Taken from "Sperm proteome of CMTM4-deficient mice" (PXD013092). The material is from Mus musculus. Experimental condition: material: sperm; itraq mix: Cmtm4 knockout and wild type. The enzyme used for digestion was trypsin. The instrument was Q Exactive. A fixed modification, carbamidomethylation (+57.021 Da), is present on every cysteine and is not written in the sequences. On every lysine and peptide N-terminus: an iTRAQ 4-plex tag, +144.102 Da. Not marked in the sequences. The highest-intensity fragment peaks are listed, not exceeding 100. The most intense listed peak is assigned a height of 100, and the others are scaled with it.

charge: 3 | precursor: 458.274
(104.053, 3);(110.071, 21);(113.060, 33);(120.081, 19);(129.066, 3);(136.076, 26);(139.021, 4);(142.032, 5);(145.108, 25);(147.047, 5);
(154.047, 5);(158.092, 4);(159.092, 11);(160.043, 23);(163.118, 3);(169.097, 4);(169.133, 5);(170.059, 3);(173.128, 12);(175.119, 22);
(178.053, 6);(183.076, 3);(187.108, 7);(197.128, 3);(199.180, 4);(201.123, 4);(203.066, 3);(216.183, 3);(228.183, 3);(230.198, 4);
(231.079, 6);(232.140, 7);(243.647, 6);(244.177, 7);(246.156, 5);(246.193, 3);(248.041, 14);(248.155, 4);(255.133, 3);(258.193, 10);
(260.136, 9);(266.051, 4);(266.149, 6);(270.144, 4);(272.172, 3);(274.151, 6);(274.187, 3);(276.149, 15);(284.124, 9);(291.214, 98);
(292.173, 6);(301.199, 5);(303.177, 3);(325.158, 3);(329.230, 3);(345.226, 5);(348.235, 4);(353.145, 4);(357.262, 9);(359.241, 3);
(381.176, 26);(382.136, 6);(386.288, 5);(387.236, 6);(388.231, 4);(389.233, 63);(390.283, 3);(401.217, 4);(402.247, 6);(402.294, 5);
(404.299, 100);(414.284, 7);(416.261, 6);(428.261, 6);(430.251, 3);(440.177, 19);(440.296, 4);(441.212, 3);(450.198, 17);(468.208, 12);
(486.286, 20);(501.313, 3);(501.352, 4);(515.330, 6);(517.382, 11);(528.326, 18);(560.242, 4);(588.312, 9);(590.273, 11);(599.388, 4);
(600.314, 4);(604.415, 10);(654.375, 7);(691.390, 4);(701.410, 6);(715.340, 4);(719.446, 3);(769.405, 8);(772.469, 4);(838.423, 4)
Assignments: [(291.214, "y(1) +K"), (404.299, "y(2) +L"), (517.382, "y(3) +L"), (604.415, "y(4) +S"), (719.446, "y(5) +D"), (276.149, "b(1) +M"), (389.233, "b(2) +I"), (486.286, "b(3) +P"), (654.375, "b(5) +PA"), (769.405, "b(6) +D"), (274.187, "y(1)-NH3"), (386.288, "y(2)-H2O"), (772.469, "y(6)-H2O"), (838.423, "b(7)-H2O"), (248.155, "a(1)"), (266.149, "int. PPA"), (284.124, "int. PAD"), (381.176, "int. PPAD"), (468.208, "int. PPADS"), (104.053, "imm(M)"), (145.108, "cleaved tag")]
Candidate: MIPPADSLLK
Match confidence: 0.99
Mods: only the fixed ones
Molecular formula: C57[13C]6H109N13[15N]2O16S
Share of listed intensity explained: 44%
Backbone bonds with an ion: 8 of 9
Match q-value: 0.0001
Protein's organism: Mus musculus
Precursor neutral mass: 1371.800 Da
Residues the ladder does not order: P4-A5